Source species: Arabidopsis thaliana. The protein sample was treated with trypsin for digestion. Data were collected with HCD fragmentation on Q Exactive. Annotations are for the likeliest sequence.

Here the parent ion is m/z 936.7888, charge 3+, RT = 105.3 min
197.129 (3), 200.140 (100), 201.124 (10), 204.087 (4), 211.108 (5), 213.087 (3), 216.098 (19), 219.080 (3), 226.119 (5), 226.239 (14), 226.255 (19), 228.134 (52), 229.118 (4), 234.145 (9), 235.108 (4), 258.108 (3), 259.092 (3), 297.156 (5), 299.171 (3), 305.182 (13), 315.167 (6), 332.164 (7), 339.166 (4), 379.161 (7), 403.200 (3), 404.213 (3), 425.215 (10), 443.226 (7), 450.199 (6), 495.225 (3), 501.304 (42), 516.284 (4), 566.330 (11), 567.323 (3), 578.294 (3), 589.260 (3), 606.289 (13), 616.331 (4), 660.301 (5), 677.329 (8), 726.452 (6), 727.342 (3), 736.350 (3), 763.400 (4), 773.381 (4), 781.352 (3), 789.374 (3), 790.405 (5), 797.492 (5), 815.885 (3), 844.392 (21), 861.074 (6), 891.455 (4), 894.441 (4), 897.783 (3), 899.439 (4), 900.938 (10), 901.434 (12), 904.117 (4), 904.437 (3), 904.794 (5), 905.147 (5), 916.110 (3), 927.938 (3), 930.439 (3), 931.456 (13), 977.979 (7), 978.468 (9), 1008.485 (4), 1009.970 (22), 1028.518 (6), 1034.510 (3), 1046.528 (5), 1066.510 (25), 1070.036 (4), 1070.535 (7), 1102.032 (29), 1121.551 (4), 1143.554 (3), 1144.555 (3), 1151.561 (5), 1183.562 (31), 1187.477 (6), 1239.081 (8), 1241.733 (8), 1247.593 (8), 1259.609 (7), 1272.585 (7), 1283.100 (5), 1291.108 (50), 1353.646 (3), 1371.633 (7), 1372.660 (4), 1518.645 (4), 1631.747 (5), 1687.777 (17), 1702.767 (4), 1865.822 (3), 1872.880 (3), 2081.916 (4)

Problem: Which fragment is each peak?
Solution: 234.145 -> y2, 305.182 -> y3, 501.304 -> y5, 616.331 -> y6, 763.400 -> y7, 891.455 -> y8, 1028.518 -> y9, 1143.554 -> y10, 1272.585 -> y11, 815.885 -> y14^2, 1687.777 -> y15, 844.392 -> y15^2, 900.938 -> y16^2, 1009.970 -> y18^2, 1066.510 -> y19^2, 1102.032 -> y20^2, 1183.562 -> y21^2, 1247.593 -> y22^2, 1291.108 -> y23^2, 861.074 -> y23^3, 228.134 -> b2, 315.167 -> b3, 443.226 -> b4, 606.289 -> b5, 677.329 -> b6, 790.405 -> b7, 1008.485 -> b9, 1353.646 -> y12-H2O, 927.938 -> y17-NH3^2, 1034.510 -> y19-CH4SO^2, 1070.036 -> y20-CH4SO^2, 1151.561 -> y21-CH4SO^2, 1239.081 -> y22-NH3^2, 211.108 -> b2-NH3, 297.156 -> b3-H2O, 425.215 -> b4-H2O, 589.260 -> b5-NH3, 660.301 -> b6-NH3, 773.381 -> b7-NH3, 200.140 -> a2, 578.294 -> a5, 197.129 -> int PV, 201.124 -> int IS, 213.087 -> int DP, 216.098 -> int SQ, 219.080 -> int M(ox)A, 229.118 -> int VE, 235.108 -> int YA, 332.164 -> int AIM(ox), 379.161 -> int SQY, 403.200 -> int AIM(ox)A, 450.199 -> int SQYA, 495.225 -> int YAIM(ox), 901.434 -> y16^2+i, 1070.535 -> y20-CH4SO^2+i, 1144.555 -> y10+i

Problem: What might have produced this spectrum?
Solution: NISQYAIM(ox)AIGMQVEDHQFDPVASK (almost certain)